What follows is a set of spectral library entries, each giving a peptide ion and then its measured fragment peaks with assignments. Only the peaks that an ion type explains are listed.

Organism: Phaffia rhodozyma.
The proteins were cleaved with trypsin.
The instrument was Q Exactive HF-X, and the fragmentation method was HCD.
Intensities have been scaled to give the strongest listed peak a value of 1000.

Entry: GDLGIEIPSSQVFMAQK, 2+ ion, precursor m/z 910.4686
129.1023 = 75 [y1-H2O]
143.1178 = 62 [internal LG-CO]
147.1127 = 31 [y1]
171.1127 = 99 [internal LG]
243.1338 = 80 [internal IE]
258.1449 = 44 [a3]
275.1709 = 32 [y2]
284.1967 = 53 [internal LGI]
286.1395 = 122 [b3]
300.1551 = 128 [internal GIE]
315.1662 = 63 [a4]
325.1505 = 92 [b4-H2O]
343.1609 = 291 [b4]
346.2080 = 71 [y3]
400.1824 = 69 [internal PSSQ]
413.2393 = 124 [internal LGIE]
428.2501 = 159 [a5]
438.2358 = 33 [b5-H2O]
456.2449 = 160 [b5]
477.2489 = 106 [y4]
499.2510 = 89 [internal PSSQV]
557.2924 = 91 [a6]
561.7836 = 54 [y10++]
567.2770 = 143 [b6-H2O]
585.2875 = 299 [b6]
618.3253 = 33 [y11++]
624.3173 = 165 [y5]
646.3185 = 69 [internal PSSQVF]
670.3766 = 58 [a7]
680.3617 = 57 [b7-H2O]
698.3713 = 82 [b7]
723.3851 = 59 [y6]
938.4767 = 37 [y8]
1025.5067 = 44 [y9]
1104.5509 = 30 [y10-H2O]
1105.5419 = 44 [y10-NH3]
1122.5607 = 1000 [y10]
1235.6450 = 146 [y11]
1364.6879 = 169 [y12]
Certainty: firm, 99%

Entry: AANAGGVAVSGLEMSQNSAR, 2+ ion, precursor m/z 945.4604
143.0813 = 69 [b2]
175.1189 = 84 [y1]
186.0871 = 93 [internal AN]
239.1135 = 181 [b3-H2O]
257.1241 = 319 [b3]
285.1555 = 95 [internal AGGV]
300.1306 = 68 [internal NAGG]
300.1665 = 105 [a4]
328.1611 = 188 [b4]
333.1880 = 57 [y3]
368.1564 = 63 [b5-NH3]
425.1775 = 218 [b6-NH3]
442.2041 = 108 [b6]
447.2306 = 84 [y4]
513.2785 = 108 [a7]
523.2628 = 52 [b7-H2O]
524.2454 = 461 [b7-NH3]
541.2725 = 157 [b7]
575.2897 = 64 [y5]
594.2995 = 64 [b8-H2O]
595.2812 = 287 [b8-NH3]
612.3099 = 145 [b8]
662.3209 = 201 [y6]
694.3516 = 112 [b9-NH3]
711.3793 = 63 [b9]
793.3611 = 211 [y7]
922.4042 = 224 [y8]
1035.4919 = 119 [y9]
1092.5101 = 440 [y10]
1162.5239 = 61 [y11-NH3]
1179.5414 = 1000 [y11]
1278.6100 = 461 [y12]
1349.6470 = 800 [y13]
1448.7151 = 108 [y14]
1505.7372 = 117 [y15]
1506.7396 = 121 [y15 isotope]
1562.7605 = 208 [y16]
1563.7610 = 265 [y16 isotope]
Certainty: firm, 99%

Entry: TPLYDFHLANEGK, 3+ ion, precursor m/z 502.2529
110.0715 = 727 [imm(H)]
120.0809 = 299 [imm(F)]
129.1023 = 559 [y1-H2O]
130.0862 = 244 [y1-NH3]
136.0756 = 417 [imm(Y)]
147.1126 = 276 [y1]
171.1127 = 728 [a2]
181.0968 = 74 [b2-H2O]
183.1491 = 1000 [internal PL-CO]
186.1234 = 176 [y2-H2O]
199.1076 = 337 [b2]
204.1342 = 936 [y2]
211.1441 = 565 [internal PL]
244.0920 = 97 [internal NE]
249.1595 = 346 [internal LY-CO]
251.1499 = 82 [internal HL]
277.1541 = 96 [internal LY]
279.0969 = 117 [internal YD]
285.1345 = 298 [internal FH]
294.1813 = 95 [b3-H2O]
312.1910 = 145 [b3]
315.1660 = 162 [y3-H2O]
333.1762 = 139 [y3]
374.2069 = 86 [internal PLY]
384.7033 = 350 [y7++]
392.1797 = 235 [internal LYD]
398.2174 = 99 [internal FHL]
400.1600 = 96 [internal DFH]
437.7081 = 109 [b7++]
447.2194 = 291 [y4]
458.2372 = 635 [y8++]
468.5697 = 580 [y12+++]
489.2351 = 280 [internal PLYD]
513.2447 = 81 [internal DFHL]
515.7513 = 256 [y9++]
518.2566 = 763 [y5]
563.2255 = 136 [internal YDFH]
588.2747 = 75 [y10-H2O++]
597.2826 = 989 [y10++]
631.3408 = 906 [y6]
636.3030 = 115 [internal PLYDF]
653.8245 = 653 [y11++]
702.3487 = 119 [y12++]
768.4001 = 370 [y7]
773.3591 = 111 [internal PLYDFH]
915.4708 = 146 [y8]
1030.4924 = 274 [y9]
1193.5504 = 120 [y10]
Certainty: firm, 99%

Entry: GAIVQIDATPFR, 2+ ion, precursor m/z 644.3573
120.0810 = 320 [imm(F)]
175.1190 = 129 [y1]
185.1649 = 113 [internal IV-CO]
213.1598 = 50 [internal IV]
214.1549 = 104 [a3]
228.1343 = 246 [internal VQ]
242.1498 = 1000 [b3]
313.2232 = 119 [a4]
341.2183 = 275 [b4]
402.2134 = 116 [y3-NH3]
419.2397 = 305 [y3]
465.2461 = 124 [y8-H2O++]
469.2762 = 68 [b5]
520.2877 = 171 [y4]
591.3249 = 426 [y5]
706.3518 = 648 [y6]
819.4357 = 703 [y7]
929.4808 = 83 [y8-H2O]
930.4727 = 168 [y8-NH3]
947.4944 = 697 [y8]
1046.5629 = 296 [y9]
Certainty: firm, 99%

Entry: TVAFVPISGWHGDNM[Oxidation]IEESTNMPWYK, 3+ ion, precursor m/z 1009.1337
120.0808 = 105 [imm(F)]
129.1022 = 64 [y1-H2O]
173.1283 = 1000 [a2]
183.1490 = 71 [internal PI-CO]
191.1177 = 127 [internal AF-CO]
201.1232 = 790 [b2]
211.1439 = 45 [internal PI]
219.1126 = 350 [internal AF]
254.1495 = 70 [b3-H2O]
256.1438 = 59 [internal PW-CO]
272.1601 = 908 [b3]
284.1391 = 131 [internal PW]
310.1758 = 172 [y2]
318.1809 = 156 [internal VAF]
391.2334 = 317 [a4]
401.2180 = 400 [b4-H2O]
419.2285 = 619 [b4]
447.2014 = 72 [internal PWY]
490.3022 = 106 [a5]
496.2540 = 45 [y3]
500.2863 = 255 [b5-H2O]
518.2968 = 125 [b5]
541.2757 = 42 [internal PISGW]
593.3076 = 687 [y4]
678.3356 = 134 [internal PISGWH]
724.3483 = 79 [y5]
838.3932 = 47 [y6]
939.4384 = 59 [y7]
984.4164 = 55 [y16++]
1026.4700 = 101 [y8]
1105.9637 = 49 [y18++]
1149.4839 = 80 [y19++]
1149.9840 = 132 [y19++ isotope]
1155.5121 = 70 [y9]
1222.5518 = 271 [y21-CH4SO++]
1245.5428 = 92 [y21-H2O++]
1246.0444 = 185 [y21-NH3++]
1254.5503 = 744 [y21++]
1272.0875 = 44 [y22-CH4SO++]
1284.5544 = 92 [y10]
1304.0859 = 100 [y22++]
1381.1379 = 46 [y24-CH4SO++]
1413.1400 = 71 [y24++]
1413.6378 = 173 [y24++ isotope]
1830.7673 = 52 [y15]
Certainty: firm, 99%

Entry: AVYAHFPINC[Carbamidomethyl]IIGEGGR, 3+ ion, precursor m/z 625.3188
110.0715 = 47 [imm(H)]
133.0430 = 133 [imm(C(cam))]
136.0756 = 91 [imm(Y)]
143.1179 = 276 [a2]
158.0922 = 37 [y1-NH3]
171.1127 = 136 [b2]
175.1188 = 47 [y1]
187.0711 = 18 [internal GE]
246.1270 = 51 [internal C[Carbamidomethyl]I-CO]
257.1404 = 18 [internal HF-CO]
272.1351 = 45 [y3-NH3]
274.1219 = 20 [internal C[Carbamidomethyl]I]
275.0807 = 55 [internal NC[Carbamidomethyl]]
285.1342 = 45 [internal HF]
289.1617 = 186 [y3]
294.6582 = 29 [y6++]
334.1761 = 31 [b3]
356.1712 = 24 [internal AHF]
372.1663 = 83 [internal YAH]
388.1645 = 26 [internal INC[Carbamidomethyl]]
393.7005 = 22 [b7++]
418.2042 = 83 [y4]
422.2104 = 17 [y8-H2O++]
457.2195 = 24 [y5-H2O]
458.1977 = 34 [y5-NH3]
475.2258 = 812 [y5]
507.2625 = 37 [b9++]
514.2764 = 29 [a5]
519.2344 = 81 [internal YAHF]
542.2733 = 133 [b5]
570.3016 = 18 [y6-H2O]
571.2831 = 30 [y6-NH3]
587.2780 = 87 [b10++]
588.3100 = 1000 [y6]
661.3432 = 57 [a6]
689.3400 = 292 [b6]
701.3936 = 194 [y7]
786.3918 = 28 [b7]
843.4136 = 45 [y8-H2O]
861.4244 = 87 [y8]
899.4775 = 121 [b8]
975.4648 = 73 [y9]
1013.5202 = 104 [b9]
1173.5496 = 94 [b10]
1185.6061 = 76 [y11]
1286.6279 = 21 [b11]
1332.6719 = 18 [y12]
Certainty: firm, 99%